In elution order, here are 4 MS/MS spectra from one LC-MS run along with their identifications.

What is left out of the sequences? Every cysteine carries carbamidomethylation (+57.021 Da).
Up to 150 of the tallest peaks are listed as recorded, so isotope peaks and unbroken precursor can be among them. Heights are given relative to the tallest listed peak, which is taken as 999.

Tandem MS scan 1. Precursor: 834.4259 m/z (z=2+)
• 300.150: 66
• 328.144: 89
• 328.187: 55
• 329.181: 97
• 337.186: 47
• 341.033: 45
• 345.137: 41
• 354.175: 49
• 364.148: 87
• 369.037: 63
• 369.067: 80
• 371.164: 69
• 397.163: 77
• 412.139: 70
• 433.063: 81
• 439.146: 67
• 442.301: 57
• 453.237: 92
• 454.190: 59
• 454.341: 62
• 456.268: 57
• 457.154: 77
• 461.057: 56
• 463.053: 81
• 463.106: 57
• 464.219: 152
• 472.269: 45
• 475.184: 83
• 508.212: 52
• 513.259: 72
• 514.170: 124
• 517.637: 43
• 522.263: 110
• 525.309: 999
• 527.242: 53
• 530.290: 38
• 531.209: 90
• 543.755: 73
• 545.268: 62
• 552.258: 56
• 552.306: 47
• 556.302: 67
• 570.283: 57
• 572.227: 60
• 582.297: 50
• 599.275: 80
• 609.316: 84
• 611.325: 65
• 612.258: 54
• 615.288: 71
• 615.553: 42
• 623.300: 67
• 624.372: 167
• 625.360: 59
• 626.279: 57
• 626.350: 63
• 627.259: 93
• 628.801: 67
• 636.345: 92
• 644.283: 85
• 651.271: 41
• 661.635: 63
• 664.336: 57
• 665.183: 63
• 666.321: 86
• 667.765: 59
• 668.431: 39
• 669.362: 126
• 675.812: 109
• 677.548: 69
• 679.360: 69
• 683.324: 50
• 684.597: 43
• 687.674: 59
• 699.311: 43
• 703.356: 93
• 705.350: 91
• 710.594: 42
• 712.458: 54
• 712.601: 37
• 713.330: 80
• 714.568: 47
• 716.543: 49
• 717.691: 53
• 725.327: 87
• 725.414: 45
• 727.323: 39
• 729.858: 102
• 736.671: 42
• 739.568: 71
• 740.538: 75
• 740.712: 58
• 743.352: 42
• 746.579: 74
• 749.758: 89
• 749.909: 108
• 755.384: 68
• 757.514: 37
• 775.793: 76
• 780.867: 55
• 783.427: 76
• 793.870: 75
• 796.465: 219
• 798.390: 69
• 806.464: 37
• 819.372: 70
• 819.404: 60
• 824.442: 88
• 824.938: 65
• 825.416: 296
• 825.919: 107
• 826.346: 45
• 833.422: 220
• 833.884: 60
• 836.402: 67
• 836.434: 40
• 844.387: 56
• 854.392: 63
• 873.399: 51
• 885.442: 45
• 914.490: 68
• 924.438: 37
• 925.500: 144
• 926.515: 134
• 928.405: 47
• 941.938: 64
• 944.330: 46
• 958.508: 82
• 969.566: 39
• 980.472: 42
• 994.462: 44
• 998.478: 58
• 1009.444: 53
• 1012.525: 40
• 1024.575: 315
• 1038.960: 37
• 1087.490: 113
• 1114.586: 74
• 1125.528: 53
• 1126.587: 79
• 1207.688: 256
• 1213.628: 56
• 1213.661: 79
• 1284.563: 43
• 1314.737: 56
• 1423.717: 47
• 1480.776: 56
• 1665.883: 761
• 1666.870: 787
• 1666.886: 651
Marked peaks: y(5)+ at 525.309, y(6)+ at 624.372, y(7)+ at 725.414, y(8)+ at 796.465, y(9)+ at 925.500, y(10)+ at 1024.575, b(3)+ at 345.137, b(5)+ at 531.209, b(6)+ at 644.283, b(7)+ at 743.352, b(4)-NH3+ at 457.154, b(5)-NH3+ at 514.170, b(6)-H2O+ at 626.279, b(6)-NH3+ at 627.259, b(7)-H2O+ at 725.327, b(8)-H2O+ at 854.392, b(11)-H2O+ at 1125.528, prec-H2O++ at 825.416, int. EGL at 300.150, prec-H2O++ M+1 at 825.919
Possible identities:
1. QDTEGLVEATVPPGVR, probability 0.90
Observed mass: 1666.837 Da

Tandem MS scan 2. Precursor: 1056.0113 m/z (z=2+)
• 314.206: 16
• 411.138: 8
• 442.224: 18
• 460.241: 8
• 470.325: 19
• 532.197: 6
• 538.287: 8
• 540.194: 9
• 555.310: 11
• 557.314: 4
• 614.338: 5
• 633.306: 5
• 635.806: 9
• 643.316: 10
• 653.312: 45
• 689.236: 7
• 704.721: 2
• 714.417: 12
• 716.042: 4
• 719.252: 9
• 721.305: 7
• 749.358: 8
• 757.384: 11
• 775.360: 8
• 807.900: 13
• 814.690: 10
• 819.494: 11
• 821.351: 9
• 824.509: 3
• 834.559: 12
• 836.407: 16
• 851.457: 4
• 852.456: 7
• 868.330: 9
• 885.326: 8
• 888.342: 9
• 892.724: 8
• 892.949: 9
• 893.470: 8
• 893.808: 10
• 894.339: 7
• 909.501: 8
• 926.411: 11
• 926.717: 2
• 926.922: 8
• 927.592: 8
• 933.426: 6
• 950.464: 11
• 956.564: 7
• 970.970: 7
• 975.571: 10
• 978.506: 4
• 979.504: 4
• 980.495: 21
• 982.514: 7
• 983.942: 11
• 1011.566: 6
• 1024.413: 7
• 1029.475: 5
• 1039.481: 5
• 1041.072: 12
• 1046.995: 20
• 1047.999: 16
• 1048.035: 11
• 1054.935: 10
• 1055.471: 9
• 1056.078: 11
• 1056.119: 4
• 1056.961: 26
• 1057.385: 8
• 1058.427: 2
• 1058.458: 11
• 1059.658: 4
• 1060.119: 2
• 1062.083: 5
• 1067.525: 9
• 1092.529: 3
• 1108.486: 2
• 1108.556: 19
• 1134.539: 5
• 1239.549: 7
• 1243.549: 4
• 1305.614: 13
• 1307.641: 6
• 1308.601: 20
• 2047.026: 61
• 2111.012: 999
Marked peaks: y(4)+ at 470.325, y(6)+ at 714.417, y(7)+ at 851.457, y(8)+ at 980.495, y(9)+ at 1108.556, b(4)+ at 442.224, b(5)+ at 555.310, b(7)+ at 757.384, b(14)++ at 821.351, b(16)++ at 926.411, b(5)-NH3+ at 538.287, b(10)-CH4SO+ at 1067.525, b(11)-NH3+ at 1243.549, prec-H2O++ at 1046.995, prec+ at 2111.012
Possible identities:
1. NVDLLSDM[Oxidation]VQEHDEPILK, probability 0.90
Observed mass: 2110.008 Da

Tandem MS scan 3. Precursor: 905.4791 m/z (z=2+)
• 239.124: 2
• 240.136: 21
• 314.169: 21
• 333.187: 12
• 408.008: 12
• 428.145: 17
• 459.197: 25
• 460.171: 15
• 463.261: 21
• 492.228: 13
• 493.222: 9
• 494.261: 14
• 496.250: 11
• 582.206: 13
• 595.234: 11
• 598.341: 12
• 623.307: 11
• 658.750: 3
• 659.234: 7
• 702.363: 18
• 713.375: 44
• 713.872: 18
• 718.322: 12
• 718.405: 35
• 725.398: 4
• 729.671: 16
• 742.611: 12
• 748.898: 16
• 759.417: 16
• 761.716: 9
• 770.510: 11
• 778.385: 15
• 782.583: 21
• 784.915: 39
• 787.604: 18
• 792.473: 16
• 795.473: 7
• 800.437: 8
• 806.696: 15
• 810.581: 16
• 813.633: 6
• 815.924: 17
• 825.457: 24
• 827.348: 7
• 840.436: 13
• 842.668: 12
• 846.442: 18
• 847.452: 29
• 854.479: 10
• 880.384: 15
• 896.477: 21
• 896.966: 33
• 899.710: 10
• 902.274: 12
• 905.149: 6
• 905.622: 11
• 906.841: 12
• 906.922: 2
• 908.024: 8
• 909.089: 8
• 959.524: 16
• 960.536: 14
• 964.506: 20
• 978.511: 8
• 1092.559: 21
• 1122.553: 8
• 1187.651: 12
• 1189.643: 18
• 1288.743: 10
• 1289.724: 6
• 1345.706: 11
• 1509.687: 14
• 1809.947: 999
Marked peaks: y(4)+ at 492.228, y(6)+ at 718.405, y(7)+ at 846.442, y(8)+ at 959.524, y(10)+ at 1187.651, y(12)++ at 713.375, y(13)++ at 748.898, b(3)+ at 314.169, b(6)+ at 623.307, b(9)+ at 964.506, b(10)+ at 1092.559, y(15)-NH3++ at 840.436, prec-H2O++ at 896.477, prec-NH3++ at 896.966, prec+ at 1809.947, y(12)++ M+1 at 713.872
Possible identities:
1. LEAAHTDLLQLLESEK, probability 0.90
Observed mass: 1808.944 Da

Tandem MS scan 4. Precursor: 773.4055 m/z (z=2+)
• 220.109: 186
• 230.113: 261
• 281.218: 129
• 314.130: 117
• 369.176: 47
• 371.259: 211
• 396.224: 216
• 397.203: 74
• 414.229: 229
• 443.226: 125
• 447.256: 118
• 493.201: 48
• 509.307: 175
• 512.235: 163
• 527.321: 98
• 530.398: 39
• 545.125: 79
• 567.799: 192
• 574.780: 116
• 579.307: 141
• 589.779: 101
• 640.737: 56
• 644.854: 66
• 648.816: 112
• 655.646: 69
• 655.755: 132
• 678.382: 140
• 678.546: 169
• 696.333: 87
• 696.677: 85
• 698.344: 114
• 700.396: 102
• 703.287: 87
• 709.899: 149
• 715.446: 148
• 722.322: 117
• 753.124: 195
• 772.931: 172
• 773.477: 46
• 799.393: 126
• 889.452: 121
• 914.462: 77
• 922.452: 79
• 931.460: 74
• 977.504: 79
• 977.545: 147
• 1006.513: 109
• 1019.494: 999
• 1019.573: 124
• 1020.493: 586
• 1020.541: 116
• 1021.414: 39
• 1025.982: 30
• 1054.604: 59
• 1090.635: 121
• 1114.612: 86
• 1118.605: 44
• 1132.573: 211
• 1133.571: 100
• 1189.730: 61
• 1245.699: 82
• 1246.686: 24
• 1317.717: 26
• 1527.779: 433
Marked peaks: y(5)+ at 579.307, y(6)+ at 678.382, y(8)+ at 922.452, y(9)+ at 1019.494, y(10)+ at 1132.573, b(2)+ at 230.113, b(4)+ at 414.229, b(5)+ at 527.321, b(4)-H2O+ at 396.224, b(4)-NH3+ at 397.203, b(5)-H2O+ at 509.307, int. PDEVFD at 703.287, y(9)+ M+1 at 1020.493, y(10)+ M+1 at 1133.571
Possible identities:
1. QTALIPDEVFDAVK, probability 0.90
Observed mass: 1544.796 Da

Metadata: Sample from Bos taurus. The sample: strain: Holstein (donor dams); material: pooled embryos; setting: developed in vivo; time: blastocyst. Digestion of the proteins employed trypsin. Acquired on timsTOF Pro.